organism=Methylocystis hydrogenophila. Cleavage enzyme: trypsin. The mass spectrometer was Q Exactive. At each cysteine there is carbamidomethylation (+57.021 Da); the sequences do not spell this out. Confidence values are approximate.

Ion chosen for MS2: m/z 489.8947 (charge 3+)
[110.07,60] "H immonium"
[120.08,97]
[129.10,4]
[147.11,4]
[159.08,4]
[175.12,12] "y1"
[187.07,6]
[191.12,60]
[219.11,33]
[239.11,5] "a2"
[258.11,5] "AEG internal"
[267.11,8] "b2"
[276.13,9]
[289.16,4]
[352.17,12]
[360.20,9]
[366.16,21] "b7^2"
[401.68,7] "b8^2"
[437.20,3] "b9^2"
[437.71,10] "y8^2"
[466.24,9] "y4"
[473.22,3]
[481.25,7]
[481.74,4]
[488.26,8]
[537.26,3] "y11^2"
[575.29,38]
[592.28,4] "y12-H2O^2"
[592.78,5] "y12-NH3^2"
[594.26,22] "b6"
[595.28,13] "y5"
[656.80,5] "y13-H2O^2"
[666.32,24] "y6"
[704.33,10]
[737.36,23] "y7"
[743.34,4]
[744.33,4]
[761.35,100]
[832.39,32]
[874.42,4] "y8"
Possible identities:
- HEQGAAHAAEGYAR (very strong, 99%)
PTMs: none | Chemical formula: C61H90N22O21 | Error: -1.9 ppm | Matched intensity: 35% | Backbone bonds with an ion: 8 of 13 | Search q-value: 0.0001 | Order not shown by the fragments: H1-E2, G4-A6, G11-A13